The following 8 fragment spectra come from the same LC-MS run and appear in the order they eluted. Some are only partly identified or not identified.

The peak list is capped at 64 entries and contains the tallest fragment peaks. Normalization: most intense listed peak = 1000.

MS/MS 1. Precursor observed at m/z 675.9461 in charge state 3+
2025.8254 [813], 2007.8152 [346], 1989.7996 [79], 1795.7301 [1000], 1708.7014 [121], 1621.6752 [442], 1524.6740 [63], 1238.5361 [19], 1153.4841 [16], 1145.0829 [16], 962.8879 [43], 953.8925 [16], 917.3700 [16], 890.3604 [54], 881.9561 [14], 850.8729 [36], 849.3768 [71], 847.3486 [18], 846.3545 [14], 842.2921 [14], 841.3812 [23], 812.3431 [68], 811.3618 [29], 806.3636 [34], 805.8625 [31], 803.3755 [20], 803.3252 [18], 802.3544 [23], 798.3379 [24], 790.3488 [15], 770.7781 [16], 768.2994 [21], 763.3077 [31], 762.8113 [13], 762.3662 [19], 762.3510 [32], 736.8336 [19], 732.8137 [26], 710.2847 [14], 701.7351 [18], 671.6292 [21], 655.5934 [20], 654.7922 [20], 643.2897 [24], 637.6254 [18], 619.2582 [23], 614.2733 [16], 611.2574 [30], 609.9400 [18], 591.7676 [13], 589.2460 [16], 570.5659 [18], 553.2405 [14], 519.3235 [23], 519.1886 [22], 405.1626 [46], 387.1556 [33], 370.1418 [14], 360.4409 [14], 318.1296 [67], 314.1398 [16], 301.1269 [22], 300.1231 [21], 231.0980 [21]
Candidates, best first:
1) TESSPSEASQHSMQS[Phospho]PQK, 80%
2) TESSPSEASQHS[Phospho]MQSPQK, 5%
These differ only in where the modification sits.
Peak identities, assuming the first: 231.0980 b2; 300.1231 b3-H2O; 318.1296 b3; 387.1556 b4-H2O; 405.1626 b4; 589.2460 b6; 619.2582 y10++; 643.2897 precursor-H3PO4+++; 710.2847 y12-H2O++; 762.3510 y14-H3PO4++; 762.8113 y13++; 805.8625 y15-H3PO4++; 806.3636 y15-H3PO4++ M+1; 849.3768 y16-H3PO4++; 953.8925 y17-H2O++; 962.8879 y17++; 1621.6752 y14; 1708.7014 y15; 1795.7301 y16; 2025.8254 precursor

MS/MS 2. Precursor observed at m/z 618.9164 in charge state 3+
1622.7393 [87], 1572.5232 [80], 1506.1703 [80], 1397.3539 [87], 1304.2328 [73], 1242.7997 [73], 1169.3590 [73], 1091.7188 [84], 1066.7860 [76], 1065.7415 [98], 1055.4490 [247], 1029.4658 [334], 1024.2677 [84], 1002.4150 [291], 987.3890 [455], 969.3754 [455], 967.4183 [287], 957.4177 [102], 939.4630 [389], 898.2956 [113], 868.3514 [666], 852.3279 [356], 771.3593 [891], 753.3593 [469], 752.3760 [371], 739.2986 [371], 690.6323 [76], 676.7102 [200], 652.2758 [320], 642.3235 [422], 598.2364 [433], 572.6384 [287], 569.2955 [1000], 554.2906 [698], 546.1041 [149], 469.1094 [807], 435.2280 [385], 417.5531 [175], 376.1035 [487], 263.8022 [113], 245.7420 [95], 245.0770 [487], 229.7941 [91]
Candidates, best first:
1) AHS[Phospho]PAEGASVESSS[Phospho]PGPK, 75%
2) AHS[Phospho]PAEGASVESS[Phospho]SPGPK, 10%
These differ only in where the modification sits.
Peak identities, assuming the first: 376.1035 b3; 435.2280 y9-H3PO4++; 554.2906 y6-H3PO4; 652.2758 y6; 739.2986 y7; 868.3514 y8; 967.4183 y9; 969.3754 b10-H2O; 987.3890 b10

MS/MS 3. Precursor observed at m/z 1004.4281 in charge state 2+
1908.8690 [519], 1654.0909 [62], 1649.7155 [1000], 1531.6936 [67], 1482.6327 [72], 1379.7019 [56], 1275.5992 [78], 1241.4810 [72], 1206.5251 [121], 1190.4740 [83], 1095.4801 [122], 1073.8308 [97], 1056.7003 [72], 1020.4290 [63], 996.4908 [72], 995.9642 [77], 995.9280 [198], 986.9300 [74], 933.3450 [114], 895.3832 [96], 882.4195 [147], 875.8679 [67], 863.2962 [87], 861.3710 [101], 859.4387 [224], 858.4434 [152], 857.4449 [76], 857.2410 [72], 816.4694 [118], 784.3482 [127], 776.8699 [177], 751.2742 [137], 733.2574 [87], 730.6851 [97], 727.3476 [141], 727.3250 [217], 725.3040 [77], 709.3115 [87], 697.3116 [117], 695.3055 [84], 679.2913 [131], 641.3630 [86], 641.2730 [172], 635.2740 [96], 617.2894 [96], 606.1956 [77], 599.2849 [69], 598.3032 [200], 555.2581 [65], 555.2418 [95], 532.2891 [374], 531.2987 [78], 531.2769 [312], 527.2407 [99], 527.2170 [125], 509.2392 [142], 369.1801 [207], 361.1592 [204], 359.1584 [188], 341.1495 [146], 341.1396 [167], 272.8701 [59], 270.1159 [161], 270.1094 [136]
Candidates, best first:
1) [Acetyl]-SASAPAAEGEGT[Phospho]PTQPASEK, 85%
Mods: acetylation on the N-terminus and phosphorylation on T12
Monoisotopic mass: 2006.8470 Da
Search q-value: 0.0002
Peak identities: 270.1094 b3-H2O; 341.1495 b4-H2O; 359.1584 b4; 369.1801 internal PAAE; 509.2392 b6-H2O; 527.2407 b6; 531.2769 y5; 555.2418 internal PAAEGE; 641.2730 y12++; 709.3115 b8-H2O; 727.3250 b8; 784.3482 b9; 857.4449 y8; 895.3832 b10-H2O; 995.9280 precursor-NH3++; 1020.4290 y9-H2O; 1095.4801 y10; 1206.5251 y11-H2O; 1649.7155 y16

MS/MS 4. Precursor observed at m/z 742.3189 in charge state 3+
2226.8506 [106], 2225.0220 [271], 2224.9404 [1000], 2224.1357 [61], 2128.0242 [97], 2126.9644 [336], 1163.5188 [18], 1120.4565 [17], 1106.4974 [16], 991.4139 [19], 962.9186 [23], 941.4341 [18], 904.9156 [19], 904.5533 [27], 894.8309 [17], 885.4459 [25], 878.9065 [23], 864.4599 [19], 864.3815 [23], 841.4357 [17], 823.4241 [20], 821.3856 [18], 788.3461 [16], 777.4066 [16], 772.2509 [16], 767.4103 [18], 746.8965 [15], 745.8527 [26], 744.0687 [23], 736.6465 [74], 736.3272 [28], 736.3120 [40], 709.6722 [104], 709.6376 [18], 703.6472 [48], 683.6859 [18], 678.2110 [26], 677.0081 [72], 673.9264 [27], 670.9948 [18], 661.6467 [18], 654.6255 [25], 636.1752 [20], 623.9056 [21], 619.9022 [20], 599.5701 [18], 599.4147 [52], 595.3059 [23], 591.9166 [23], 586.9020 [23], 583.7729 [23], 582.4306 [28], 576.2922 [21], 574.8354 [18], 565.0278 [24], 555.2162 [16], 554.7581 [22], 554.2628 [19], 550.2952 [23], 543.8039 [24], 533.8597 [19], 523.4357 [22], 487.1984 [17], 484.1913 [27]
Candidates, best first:
1) SGTGS[Phospho]GGSTPHISGPGPGRPSS[Phospho]K, 35%
2) SGTGS[Phospho]GGSTPHISGPGPGRPS[Phospho]SK, 30%
3) S[Phospho]GTGSGGSTPHISGPGPGRPSS[Phospho]K, 5%
4) S[Phospho]GTGSGGSTPHISGPGPGRPS[Phospho]SK, 5%
These differ only in where the modification sits.
Peak identities, assuming the first: 554.7581 b13-H3PO4++; 709.6722 precursor-H3PO4+++; 736.3120 precursor-H2O+++; 736.6465 precursor-NH3+++; 767.4103 y8-H3PO4; 772.2509 b9; 821.3856 y16++; 864.3815 b19++; 864.4599 y9-H3PO4; 941.4341 y20-H3PO4++; 1106.4974 y11; 2224.9404 precursor

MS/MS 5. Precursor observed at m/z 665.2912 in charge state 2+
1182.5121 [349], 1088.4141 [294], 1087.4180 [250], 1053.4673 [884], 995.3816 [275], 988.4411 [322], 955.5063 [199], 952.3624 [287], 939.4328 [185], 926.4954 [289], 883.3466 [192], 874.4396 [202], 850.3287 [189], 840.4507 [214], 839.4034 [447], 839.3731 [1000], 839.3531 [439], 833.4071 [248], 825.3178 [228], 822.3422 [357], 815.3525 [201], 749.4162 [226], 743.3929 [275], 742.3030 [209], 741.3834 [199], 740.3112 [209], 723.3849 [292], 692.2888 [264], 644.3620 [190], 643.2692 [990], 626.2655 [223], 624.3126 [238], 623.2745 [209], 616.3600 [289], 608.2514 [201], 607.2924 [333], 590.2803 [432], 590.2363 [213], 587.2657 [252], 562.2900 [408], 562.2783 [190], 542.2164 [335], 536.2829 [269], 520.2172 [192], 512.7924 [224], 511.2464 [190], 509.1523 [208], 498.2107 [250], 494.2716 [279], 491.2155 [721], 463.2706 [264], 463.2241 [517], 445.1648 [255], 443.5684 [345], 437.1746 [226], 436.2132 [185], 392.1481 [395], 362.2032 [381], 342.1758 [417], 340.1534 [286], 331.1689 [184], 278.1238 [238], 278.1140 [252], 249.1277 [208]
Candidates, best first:
1) FEDVVNQSS[Phospho]PK, 90%
2) FEDVVNQS[Phospho]SPK, 10%
These differ only in where the modification sits.
Mods: phosphorylation on S9
Monoisotopic mass: 1328.5650 Da
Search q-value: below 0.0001
Peak identities, assuming the first: 249.1277 a2; 392.1481 b3; 463.2241 a4; 491.2155 b4; 562.2900 a5; 590.2803 b5; 608.2514 y5-H2O; 626.2655 y5; 740.3112 y6; 741.3834 y7-H3PO4; 815.3525 b7-NH3; 822.3422 y7-NH3; 839.3731 y7; 840.4507 y8-H3PO4; 988.4411 b9-H3PO4; 1053.4673 y9; 1182.5121 y10

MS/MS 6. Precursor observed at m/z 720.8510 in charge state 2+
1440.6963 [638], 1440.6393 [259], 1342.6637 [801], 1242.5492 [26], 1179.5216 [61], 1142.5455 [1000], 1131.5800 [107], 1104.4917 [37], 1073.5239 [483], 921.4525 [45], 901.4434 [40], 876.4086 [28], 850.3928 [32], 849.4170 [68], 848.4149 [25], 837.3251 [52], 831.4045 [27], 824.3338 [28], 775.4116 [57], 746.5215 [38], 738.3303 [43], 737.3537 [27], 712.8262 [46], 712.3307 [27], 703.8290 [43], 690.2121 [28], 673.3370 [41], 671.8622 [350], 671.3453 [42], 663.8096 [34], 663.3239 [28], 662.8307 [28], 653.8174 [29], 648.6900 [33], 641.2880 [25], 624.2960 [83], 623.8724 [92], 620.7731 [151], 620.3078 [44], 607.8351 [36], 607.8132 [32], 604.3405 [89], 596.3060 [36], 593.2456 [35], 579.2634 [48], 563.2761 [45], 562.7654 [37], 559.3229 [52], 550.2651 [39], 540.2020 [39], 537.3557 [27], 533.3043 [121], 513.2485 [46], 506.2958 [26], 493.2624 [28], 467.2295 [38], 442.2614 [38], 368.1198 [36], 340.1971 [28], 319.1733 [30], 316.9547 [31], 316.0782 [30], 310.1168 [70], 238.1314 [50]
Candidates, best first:
1) KT[Phospho]PLALAGS[Phospho]PTPK, 90%
Mods: phosphorylation on T2 and phosphorylation on S9
Monoisotopic mass: 1439.6826 Da
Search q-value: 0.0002
Peak identities: 310.1168 b2; 442.2614 y4; 607.8132 y12-H3PO4++; 671.8622 precursor-H3PO4++; 712.3307 precursor-NH3++; 712.8262 precursor-NH3++ M+1; 775.4116 b7; 850.3928 y8; 901.4434 b9-H3PO4; 921.4525 y9; 1131.5800 y11; 1179.5216 b11-H2O; 1440.6963 precursor

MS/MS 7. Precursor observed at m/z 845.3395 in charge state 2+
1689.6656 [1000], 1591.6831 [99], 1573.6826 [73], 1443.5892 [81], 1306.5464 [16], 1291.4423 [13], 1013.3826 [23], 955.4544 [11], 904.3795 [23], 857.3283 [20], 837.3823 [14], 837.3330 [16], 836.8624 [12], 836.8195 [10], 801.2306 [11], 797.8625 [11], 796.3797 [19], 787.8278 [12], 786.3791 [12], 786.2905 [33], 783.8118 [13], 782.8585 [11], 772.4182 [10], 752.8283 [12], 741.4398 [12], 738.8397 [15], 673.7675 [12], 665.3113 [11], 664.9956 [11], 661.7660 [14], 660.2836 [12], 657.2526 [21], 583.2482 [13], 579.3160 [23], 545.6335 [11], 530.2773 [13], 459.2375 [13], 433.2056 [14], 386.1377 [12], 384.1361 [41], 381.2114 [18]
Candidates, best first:
1) DMHC[Carbamidomethyl]LEASS[Phospho]PTFSK, 70%
2) DMHC[Carbamidomethyl]LEAS[Phospho]SPTFSK, 30%
These differ only in where the modification sits.
Peak identities, assuming the first: 381.2114 y3; 384.1361 b3; 579.3160 y5; 657.2526 b5; 738.8397 y13-H3PO4++; 786.2905 b6; 787.8278 y13++; 836.8195 precursor-NH3++; 857.3283 b7; 904.3795 y8; 1013.3826 b9-H3PO4; 1291.4423 b11-H2O; 1306.5464 y11; 1443.5892 y12; 1689.6656 precursor

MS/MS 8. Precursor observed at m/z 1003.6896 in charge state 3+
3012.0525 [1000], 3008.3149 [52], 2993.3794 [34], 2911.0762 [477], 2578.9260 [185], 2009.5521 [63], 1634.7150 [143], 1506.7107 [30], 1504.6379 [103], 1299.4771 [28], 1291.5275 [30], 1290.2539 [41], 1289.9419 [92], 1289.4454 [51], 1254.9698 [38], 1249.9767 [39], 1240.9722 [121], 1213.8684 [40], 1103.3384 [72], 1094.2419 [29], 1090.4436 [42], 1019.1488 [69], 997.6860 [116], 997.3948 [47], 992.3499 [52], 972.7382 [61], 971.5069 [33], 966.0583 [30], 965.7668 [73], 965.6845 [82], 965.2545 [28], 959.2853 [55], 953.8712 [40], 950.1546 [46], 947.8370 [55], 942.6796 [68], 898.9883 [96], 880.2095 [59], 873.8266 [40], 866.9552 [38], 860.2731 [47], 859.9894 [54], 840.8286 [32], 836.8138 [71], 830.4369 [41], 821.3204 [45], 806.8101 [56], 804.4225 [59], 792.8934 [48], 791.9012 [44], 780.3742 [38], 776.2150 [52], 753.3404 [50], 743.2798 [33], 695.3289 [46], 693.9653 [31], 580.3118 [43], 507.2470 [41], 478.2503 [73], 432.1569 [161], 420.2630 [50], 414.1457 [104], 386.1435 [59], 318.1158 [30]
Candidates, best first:
1) EGMNPSY[Phospho]DEYADS[Phospho]DEDQHDAYLER, 35%
2) EGMNPS[Phospho]YDEYADS[Phospho]DEDQHDAYLER, 20%
These differ only in where the modification sits.
Peak identities, assuming the first: 318.1158 b3; 414.1457 b4-H2O; 432.1569 b4; 507.2470 y8-H2O++; 580.3118 y4; 836.8138 y13++; 953.8712 y15++; 997.6860 precursor-H2O+++; 1103.3384 b9; 1289.4454 y20++; 1289.9419 y20++ M+1

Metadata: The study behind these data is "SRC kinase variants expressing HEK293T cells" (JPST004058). Material from Homo sapiens was analysed. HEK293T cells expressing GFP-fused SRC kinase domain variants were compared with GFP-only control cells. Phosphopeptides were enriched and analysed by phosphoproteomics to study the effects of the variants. Experimental condition: strain: HEK293T; material: cell lysate; extract: TiO2 phosphopeptide enrichment; genotype: GFP only (control). Proteins were subjected to digestion with trypsin.